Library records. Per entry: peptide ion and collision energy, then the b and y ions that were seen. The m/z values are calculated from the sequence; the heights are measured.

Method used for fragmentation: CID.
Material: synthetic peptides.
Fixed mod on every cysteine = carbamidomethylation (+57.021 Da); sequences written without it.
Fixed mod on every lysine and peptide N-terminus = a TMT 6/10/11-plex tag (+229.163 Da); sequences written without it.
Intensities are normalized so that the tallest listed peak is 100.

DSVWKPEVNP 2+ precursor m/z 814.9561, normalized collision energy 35
1399.799  3.0 <b8>
1300.730  1.0 <b7>
1284.715  5.0 <y9>
1197.683  2.0 <y8>
1171.688  1.0 <b6>
1098.615  7.0 <y7>
1074.635  18.0 <b5>
912.535  6.0 <y6>
757.424  100.0 <b9^2+>
717.377  6.0 <b4>
700.403  31.0 <b8^2+>
650.869  35.0 <b7^2+>
642.861  1.0 <y9^2+>
586.347  4.0 <b6^2+>
555.277  5.0 <y5>
537.821  23.0 <b5^2+>
531.298  7.0 <b3>
458.225  1.0 <y4>
432.229  5.0 <b2>
345.197  7.0 <b1>

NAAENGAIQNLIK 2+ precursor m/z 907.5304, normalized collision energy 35
1470.848  4.0 <y12>
1438.785  30.0 <b12>
1399.811  8.0 <y11>
1328.774  12.0 <y10>
1325.701  13.0 <b11>
1212.617  14.0 <b10>
1199.731  23.0 <y9>
1098.574  10.0 <b9>
1085.688  100.0 <y8>
1028.667  7.0 <y7>
970.516  24.0 <b8>
957.629  18.0 <y6>
857.431  32.0 <b7>
844.545  52.0 <y5>
786.394  12.0 <b6>
735.927  6.0 <y12^2+>
729.373  18.0 <b5>
716.487  24.0 <y4>
700.409  2.0 <y11^2+>
615.330  38.0 <b4>
602.444  12.0 <y3>
600.369  1.0 <y9^2+>
543.348  2.0 <y8^2+>
514.837  1.0 <y7^2+>
489.360  30.0 <y2>
486.287  22.0 <b3>
479.318  2.0 <y6^2+>
415.250  24.0 <b2>
376.276  64.0 <y1>
344.213  15.0 <b1>

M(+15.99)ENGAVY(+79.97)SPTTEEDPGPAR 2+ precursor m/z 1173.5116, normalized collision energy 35
1849.740  39.0 <b14>
1840.775  1.0 <y17>
1734.713  3.0 <b13>
1726.732  2.0 <y16>
1669.711  1.0 <y15>
1605.671  2.0 <b12>
1598.673  2.0 <y14>
1499.605  3.0 <y13>
1256.575  5.0 <y12>
1090.448  5.0 <b7>
971.443  3.0 <y9>
870.395  2.0 <y8>
847.418  5.0 <b6>
748.350  4.0 <b5>
741.353  2.0 <y7>
620.291  2.0 <b3>
612.310  3.0 <y6>
506.248  1.0 <b2>
497.283  100.0 <y5>

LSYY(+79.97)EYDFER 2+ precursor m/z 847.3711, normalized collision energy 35
1519.623  32.0 <b9>
1390.581  9.0 <b8>
1351.488  46.0 <y9>
1264.456  15.0 <y8>
1243.512  100.0 <b7>
1128.485  16.0 <b6>
1101.392  13.0 <y7>
965.422  33.0 <b5>
858.363  6.0 <y6>
836.379  6.0 <b4>
729.320  26.0 <y5>
676.248  4.0 <y9^2+>
632.732  1.0 <y8^2+>
593.350  9.0 <b3>
566.257  8.0 <y4>
451.230  89.0 <y3>
430.286  14.0 <b2>
429.685  1.0 <y6^2+>
343.254  26.0 <b1>
304.162  3.0 <y2>

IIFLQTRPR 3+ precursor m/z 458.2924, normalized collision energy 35
945.597  1.0 <b6>
917.532  1.0 <y7>
844.549  5.0 <b5>
770.463  2.0 <y6>
716.491  25.0 <b4>
657.379  11.0 <y5>
603.407  100.0 <b3>
599.879  16.0 <b8^2+>
551.353  33.0 <b7^2+>
529.320  15.0 <y4>
515.811  38.0 <y8^2+>
428.273  15.0 <y3>
385.735  4.0 <y6^2+>
343.254  54.0 <b1>
329.193  8.0 <y5^2+>
272.172  25.0 <y2>
265.164  7.0 <y4^2+>
214.640  1.0 <y3^2+>
175.119  10.0 <y1>

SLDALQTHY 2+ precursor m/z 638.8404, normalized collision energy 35
960.479  63.8 <y8>
958.541  63.8 <b7>
857.493  72.4 <b6>
732.367  31.9 <y6>
729.434  48.9 <b5>
661.330  4.3 <y5>
616.350  51.1 <b4>
545.313  100.0 <b3>
480.743  29.8 <y8^2+>
430.286  8.5 <b2>
420.188  25.5 <y3>
319.140  51.1 <y2>
317.202  4.3 <b1>
274.627  2.1 <y4^2+>

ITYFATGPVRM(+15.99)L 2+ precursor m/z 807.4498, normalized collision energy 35
754.434  100.0 <b4>
741.902  100.0 <b11^2+>
668.385  100.0 <b10^2+>
343.254  50.0 <b1>

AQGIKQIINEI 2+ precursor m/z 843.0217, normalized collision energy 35
1384.836  5.0 <y10>
1310.856  6.0 <b8>
1256.778  8.0 <y9>
1199.756  2.0 <y8>
1197.772  8.0 <b7>
1086.672  12.0 <y7>
1084.688  8.0 <b6>
956.629  10.0 <b5>
777.474  80.0 <b10^2+>
729.414  2.0 <y6>
712.953  61.0 <b9^2+>
655.932  58.0 <b8^2+>
599.371  100.0 <b4>
543.840  19.0 <y7^2+>
542.848  47.0 <b6^2+>
486.287  8.0 <b3>
478.818  13.0 <b5^2+>
429.266  7.0 <b2>
301.207  5.0 <b1>

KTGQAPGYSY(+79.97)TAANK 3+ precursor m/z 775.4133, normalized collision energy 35
1636.757  1.0 <y13>
1451.677  2.0 <y11>
1380.640  29.0 <y10>
1283.587  11.0 <y9>
1261.730  5.0 <b8>
1226.566  7.0 <y8>
1098.667  5.0 <b7>
1063.502  36.0 <y7>
1041.646  2.0 <b6>
976.470  18.0 <y6>
974.982  24.0 <b14^2+>
944.593  84.0 <b5>
917.961  20.0 <b13^2+>
882.442  37.0 <b12^2+>
873.556  48.0 <b4>
869.406  3.0 <y14^2+>
846.924  15.0 <b11^2+>
796.400  8.0 <b10^2+>
790.371  1.0 <y12^2+>
745.497  5.0 <b3>
733.441  45.0 <y5>
726.342  15.0 <y11^2+>
690.824  92.0 <y10^2+>
688.476  5.0 <b2>
674.885  32.0 <b9^2+>
642.297  6.0 <y9^2+>
632.393  44.0 <y4>
631.369  57.0 <b8^2+>
613.786  2.0 <y8^2+>
587.428  7.0 <b1>
561.356  50.0 <y3>
549.837  29.0 <b7^2+>
532.255  2.0 <y7^2+>
521.326  5.0 <b6^2+>
490.319  30.0 <y2>
472.800  100.0 <b5^2+>
437.282  58.0 <b4^2+>
376.276  13.0 <y1>
373.252  6.0 <b3^2+>
344.742  2.0 <b2^2+>
294.218  2.0 <b1^2+>